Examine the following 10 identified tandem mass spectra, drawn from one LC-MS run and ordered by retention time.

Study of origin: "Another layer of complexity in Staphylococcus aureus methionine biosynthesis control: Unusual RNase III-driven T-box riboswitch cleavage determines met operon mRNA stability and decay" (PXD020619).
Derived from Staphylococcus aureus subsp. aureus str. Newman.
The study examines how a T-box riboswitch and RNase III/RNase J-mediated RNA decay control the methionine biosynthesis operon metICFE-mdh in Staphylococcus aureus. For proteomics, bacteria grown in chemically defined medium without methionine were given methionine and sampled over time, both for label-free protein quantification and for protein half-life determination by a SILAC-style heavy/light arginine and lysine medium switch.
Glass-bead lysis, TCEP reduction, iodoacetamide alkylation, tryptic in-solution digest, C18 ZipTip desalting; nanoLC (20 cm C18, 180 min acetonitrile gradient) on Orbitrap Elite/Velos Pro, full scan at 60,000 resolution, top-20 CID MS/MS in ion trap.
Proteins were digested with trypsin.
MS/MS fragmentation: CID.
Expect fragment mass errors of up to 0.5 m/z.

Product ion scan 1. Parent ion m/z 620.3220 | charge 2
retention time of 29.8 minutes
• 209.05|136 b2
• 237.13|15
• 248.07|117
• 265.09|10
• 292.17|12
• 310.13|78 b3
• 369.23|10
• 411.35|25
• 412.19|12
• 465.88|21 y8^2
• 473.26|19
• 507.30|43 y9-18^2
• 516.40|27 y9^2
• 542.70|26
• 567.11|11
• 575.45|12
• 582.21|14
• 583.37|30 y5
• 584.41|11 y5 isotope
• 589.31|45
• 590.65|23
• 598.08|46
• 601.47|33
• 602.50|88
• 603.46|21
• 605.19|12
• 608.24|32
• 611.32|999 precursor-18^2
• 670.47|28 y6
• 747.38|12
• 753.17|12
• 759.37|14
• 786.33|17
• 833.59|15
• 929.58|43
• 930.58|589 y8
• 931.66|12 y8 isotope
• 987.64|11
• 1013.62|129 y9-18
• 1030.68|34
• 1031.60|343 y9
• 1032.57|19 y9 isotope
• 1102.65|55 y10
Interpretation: HATPYSPTTVR(+10.01)
ID confidence: near certain, 99%
Not ruled out: none found
Protein: L-lactate dehydrogenase 1 (ldh1, A6QDL6)

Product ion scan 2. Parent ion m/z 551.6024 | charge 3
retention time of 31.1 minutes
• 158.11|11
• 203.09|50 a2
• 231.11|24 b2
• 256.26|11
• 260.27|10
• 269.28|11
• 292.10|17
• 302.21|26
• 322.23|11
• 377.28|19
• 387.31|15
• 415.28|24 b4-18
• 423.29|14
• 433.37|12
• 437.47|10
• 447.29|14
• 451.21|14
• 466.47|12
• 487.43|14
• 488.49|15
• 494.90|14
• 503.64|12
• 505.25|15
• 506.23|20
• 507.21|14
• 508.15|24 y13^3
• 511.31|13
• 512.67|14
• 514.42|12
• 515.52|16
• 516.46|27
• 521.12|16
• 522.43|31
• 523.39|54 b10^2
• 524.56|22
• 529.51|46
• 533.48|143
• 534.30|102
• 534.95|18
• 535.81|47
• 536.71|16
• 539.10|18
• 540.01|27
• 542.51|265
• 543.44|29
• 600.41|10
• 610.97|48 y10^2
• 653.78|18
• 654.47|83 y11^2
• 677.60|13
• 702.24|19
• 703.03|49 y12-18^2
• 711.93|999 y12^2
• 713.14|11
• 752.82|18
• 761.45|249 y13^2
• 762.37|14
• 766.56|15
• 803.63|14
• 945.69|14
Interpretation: MVDSNPTQTAEQR(+10.01)R(+10.01)
ID confidence: very likely, 85%
Not ruled out: something unlisted - long shot, 15%
Protein: ATP synthase subunit delta (atpH, A6QIV0)

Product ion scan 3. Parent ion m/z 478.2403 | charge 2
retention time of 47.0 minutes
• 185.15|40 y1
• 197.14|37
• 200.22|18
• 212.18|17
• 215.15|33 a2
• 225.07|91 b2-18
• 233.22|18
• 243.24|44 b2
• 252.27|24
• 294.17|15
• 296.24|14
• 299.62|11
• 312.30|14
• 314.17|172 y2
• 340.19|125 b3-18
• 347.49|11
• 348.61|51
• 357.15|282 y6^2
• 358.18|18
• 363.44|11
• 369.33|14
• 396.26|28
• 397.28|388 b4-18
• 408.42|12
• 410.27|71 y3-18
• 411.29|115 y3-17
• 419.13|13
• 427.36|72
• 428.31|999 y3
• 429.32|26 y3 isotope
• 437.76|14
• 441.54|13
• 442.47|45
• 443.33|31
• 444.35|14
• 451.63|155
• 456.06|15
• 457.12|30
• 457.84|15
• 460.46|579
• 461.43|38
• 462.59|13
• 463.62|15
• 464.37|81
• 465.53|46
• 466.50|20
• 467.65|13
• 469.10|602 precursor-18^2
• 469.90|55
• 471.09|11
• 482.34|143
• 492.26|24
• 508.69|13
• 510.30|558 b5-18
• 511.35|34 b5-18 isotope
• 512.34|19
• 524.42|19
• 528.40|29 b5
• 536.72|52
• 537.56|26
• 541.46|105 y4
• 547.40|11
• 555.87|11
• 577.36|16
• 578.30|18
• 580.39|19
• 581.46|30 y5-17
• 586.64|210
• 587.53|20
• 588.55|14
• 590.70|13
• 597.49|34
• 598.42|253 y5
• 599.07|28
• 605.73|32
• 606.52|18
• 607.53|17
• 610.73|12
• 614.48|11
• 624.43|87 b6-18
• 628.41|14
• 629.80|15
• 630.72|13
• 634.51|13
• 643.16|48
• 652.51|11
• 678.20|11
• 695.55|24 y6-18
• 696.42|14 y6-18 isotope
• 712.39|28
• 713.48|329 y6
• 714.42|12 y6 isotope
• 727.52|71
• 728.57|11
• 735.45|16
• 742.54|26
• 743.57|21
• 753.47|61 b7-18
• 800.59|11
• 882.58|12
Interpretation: ELDGLNER(+10.01)
ID confidence: near certain, 99%
Not ruled out: none found
Protein: Adenylosuccinate synthetase (purA, P65884)

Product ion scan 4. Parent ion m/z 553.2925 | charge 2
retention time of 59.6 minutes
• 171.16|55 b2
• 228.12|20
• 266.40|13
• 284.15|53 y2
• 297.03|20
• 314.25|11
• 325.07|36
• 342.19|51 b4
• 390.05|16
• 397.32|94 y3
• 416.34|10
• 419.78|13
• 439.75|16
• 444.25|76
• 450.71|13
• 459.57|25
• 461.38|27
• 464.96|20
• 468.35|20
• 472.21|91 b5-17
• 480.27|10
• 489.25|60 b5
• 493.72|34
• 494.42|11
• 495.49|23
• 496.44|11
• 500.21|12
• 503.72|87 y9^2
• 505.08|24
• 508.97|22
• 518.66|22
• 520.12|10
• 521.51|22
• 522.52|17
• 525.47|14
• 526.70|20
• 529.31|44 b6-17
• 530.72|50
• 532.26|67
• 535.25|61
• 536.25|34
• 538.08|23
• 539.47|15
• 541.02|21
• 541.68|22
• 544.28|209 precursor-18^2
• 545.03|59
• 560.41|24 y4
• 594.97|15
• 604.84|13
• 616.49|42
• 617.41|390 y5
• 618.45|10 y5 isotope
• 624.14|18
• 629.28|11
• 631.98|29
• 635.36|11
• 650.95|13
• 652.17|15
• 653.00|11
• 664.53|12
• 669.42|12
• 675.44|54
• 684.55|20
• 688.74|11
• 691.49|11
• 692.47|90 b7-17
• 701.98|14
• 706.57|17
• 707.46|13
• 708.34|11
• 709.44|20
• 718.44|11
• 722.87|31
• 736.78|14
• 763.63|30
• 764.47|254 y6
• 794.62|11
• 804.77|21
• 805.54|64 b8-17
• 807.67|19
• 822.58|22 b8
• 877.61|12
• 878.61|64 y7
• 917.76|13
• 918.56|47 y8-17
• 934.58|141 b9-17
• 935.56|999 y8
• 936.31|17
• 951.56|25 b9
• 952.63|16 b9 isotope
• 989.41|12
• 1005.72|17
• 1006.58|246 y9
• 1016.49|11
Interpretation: VAGNFGYIEK(+8.01)
ID confidence: near certain, 99%
Not ruled out: none found
Protein: Uncharacterized protein (NWMN_0585, A0A0H3KET4)

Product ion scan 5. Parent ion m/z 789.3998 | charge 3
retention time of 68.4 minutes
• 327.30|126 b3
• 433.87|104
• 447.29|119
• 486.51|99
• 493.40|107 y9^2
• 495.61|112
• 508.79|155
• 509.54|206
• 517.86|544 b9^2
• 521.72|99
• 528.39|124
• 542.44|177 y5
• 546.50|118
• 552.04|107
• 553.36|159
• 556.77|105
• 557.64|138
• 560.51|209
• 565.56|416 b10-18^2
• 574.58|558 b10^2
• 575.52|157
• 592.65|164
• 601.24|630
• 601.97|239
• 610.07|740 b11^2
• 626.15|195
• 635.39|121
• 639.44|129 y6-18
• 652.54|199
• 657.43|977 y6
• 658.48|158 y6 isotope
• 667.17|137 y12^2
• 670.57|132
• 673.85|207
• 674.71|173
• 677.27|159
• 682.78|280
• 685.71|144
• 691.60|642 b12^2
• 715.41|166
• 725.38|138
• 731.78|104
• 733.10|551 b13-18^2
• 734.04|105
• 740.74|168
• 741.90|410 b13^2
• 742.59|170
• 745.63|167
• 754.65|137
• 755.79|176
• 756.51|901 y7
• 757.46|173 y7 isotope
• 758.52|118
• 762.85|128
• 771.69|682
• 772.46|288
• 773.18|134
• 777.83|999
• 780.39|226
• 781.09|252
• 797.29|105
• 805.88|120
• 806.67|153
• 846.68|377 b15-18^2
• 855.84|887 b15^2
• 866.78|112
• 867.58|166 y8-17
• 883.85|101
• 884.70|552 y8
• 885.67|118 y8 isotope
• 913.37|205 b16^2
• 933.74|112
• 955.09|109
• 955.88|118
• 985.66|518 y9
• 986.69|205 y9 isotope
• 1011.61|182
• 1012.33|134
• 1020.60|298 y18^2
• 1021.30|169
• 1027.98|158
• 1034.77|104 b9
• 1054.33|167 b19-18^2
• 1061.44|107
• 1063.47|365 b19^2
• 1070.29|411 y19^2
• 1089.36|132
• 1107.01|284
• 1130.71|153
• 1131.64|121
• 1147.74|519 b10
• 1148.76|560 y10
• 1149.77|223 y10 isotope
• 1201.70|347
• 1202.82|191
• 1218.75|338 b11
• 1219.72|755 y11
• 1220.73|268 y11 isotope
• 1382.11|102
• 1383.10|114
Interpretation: NLVIQHNNTIAYTQVDDNASK(+8.01)
ID confidence: near certain, 99%
Not ruled out: none found
Protein: FeS assembly protein SufD (sufD, A0A0H3KFA1)

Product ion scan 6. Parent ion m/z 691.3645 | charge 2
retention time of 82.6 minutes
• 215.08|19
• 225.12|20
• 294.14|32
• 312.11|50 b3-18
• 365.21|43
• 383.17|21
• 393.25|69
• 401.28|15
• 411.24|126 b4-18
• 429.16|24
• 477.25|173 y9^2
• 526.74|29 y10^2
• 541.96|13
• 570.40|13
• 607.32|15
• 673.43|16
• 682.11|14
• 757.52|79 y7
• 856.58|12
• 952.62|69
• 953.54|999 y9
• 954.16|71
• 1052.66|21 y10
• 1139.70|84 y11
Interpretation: EISVPVGDETLGR(+10.01)
ID confidence: near certain, 99%
Not ruled out: none found
Protein: ATP synthase subunit beta (atpD, A6QIU7)

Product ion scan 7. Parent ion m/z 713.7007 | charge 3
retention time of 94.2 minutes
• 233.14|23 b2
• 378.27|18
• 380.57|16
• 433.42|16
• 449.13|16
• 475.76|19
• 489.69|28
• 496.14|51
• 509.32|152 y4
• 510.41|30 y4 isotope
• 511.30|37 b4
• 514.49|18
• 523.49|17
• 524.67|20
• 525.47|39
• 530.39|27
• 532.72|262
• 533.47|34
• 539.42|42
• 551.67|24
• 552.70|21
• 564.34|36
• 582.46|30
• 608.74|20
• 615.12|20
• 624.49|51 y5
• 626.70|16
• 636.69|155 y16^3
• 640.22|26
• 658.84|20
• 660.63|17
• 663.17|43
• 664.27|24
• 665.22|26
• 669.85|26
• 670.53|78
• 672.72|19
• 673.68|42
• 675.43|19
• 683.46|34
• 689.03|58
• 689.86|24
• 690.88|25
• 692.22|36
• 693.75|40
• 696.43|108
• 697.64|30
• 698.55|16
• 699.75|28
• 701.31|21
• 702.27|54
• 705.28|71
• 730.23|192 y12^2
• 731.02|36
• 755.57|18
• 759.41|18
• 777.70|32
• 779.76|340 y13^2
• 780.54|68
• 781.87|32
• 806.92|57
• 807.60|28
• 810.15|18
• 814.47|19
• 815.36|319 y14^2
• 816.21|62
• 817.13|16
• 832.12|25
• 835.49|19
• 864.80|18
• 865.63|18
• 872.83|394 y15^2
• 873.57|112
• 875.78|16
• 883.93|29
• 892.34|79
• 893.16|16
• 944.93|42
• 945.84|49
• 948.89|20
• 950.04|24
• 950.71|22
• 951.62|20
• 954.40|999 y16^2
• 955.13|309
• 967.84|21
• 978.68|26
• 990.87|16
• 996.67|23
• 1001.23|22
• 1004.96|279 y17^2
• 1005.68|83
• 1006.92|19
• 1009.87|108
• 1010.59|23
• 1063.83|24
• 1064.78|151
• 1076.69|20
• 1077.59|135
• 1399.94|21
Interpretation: MTYDAVNQIITEK(+8.01)DPNIR(+10.01)
ID confidence: near certain, 99%
Not ruled out: none found
Protein: Ribonuclease R (rnr, A0A0H3KBL1)

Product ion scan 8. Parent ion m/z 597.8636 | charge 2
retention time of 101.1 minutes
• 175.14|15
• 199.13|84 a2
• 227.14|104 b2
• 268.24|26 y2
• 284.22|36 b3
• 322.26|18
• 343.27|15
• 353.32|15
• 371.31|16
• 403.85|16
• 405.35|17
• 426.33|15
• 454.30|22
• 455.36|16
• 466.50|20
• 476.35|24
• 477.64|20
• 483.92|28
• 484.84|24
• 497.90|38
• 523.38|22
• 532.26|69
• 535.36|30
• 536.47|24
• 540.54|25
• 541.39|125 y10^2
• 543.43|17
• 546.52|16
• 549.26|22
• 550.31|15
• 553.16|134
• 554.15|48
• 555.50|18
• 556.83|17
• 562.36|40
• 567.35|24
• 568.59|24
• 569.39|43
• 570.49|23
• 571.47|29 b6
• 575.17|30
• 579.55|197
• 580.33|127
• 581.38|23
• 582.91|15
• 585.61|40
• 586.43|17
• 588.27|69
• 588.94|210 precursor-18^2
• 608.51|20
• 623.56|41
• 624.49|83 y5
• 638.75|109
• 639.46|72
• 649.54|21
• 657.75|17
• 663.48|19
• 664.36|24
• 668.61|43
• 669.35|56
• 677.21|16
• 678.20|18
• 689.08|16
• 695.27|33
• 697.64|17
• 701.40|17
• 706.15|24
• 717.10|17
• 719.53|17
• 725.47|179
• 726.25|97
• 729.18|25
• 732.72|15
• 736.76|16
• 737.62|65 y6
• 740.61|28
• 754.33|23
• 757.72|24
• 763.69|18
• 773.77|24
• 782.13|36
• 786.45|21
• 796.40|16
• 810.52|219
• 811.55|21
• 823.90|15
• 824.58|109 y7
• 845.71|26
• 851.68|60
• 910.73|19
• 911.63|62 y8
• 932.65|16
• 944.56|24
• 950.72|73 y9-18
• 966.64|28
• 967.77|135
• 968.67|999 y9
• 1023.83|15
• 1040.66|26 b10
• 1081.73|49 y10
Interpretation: ILGSSLNELLK(+8.01)
ID confidence: near certain, 99%
Not ruled out: none found
Protein: Global transcriptional regulator CodY (codY, A6QGF5)

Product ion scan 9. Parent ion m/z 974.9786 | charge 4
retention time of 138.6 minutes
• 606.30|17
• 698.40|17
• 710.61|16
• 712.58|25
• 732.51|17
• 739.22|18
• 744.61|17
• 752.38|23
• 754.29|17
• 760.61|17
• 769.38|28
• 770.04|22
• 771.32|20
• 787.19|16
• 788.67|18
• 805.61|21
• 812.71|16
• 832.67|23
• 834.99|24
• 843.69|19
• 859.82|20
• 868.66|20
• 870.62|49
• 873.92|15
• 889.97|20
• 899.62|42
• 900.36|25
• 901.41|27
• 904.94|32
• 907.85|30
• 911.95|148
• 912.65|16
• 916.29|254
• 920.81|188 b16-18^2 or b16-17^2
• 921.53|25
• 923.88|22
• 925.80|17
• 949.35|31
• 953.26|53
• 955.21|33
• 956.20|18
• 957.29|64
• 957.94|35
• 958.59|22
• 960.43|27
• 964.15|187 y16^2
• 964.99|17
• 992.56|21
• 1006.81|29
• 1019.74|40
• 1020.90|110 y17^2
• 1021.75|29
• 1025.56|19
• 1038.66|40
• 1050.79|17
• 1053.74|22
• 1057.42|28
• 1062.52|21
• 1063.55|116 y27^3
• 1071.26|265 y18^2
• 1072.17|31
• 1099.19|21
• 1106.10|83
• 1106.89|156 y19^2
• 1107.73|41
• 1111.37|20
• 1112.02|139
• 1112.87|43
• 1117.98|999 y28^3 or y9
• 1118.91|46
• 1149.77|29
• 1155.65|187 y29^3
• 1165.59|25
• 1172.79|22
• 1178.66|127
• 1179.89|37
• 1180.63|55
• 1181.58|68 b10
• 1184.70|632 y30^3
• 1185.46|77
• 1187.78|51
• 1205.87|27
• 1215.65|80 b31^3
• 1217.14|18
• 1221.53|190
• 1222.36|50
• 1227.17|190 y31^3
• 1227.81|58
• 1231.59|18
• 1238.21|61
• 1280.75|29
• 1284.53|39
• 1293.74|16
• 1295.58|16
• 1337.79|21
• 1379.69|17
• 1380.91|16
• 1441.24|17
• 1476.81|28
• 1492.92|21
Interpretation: AFQSLYNGHYNQDFATIESTYELSQEELDK(+8.01)IVK(+8.01)
ID confidence: near certain, 99%
Not ruled out: none found
Protein: ATP synthase subunit delta (atpH, A6QIV0)

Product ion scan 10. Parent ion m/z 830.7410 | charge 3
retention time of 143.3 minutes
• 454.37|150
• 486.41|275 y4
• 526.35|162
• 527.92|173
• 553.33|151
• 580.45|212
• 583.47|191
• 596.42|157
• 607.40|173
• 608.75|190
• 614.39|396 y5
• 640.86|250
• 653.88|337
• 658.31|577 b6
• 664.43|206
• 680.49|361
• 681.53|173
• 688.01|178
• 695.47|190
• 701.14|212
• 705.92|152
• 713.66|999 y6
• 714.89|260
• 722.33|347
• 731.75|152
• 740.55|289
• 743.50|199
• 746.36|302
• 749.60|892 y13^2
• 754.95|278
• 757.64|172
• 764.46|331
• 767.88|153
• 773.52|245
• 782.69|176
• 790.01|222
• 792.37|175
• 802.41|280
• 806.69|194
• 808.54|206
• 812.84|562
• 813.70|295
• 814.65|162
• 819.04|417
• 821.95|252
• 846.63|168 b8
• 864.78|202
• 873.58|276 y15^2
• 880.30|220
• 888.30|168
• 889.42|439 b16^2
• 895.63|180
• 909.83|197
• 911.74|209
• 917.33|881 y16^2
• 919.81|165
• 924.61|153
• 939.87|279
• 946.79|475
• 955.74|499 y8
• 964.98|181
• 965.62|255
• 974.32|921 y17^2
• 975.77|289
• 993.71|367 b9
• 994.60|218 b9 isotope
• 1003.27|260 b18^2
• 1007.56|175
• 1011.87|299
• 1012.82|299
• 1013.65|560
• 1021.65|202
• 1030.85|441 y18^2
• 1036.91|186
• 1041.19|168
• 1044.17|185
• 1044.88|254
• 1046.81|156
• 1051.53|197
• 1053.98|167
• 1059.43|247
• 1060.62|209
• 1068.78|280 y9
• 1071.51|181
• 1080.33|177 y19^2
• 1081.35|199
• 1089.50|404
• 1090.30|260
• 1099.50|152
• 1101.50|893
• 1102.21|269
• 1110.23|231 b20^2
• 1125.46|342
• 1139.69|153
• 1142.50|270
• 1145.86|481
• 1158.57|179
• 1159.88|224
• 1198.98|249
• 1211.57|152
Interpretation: DSEVLNSTFGC(+57.02)DPLEIVQTISR(+10.01)
ID confidence: near certain, 99%
Not ruled out: none found
Protein: Uncharacterized protein (NWMN_1739, A0A0H3KDJ8)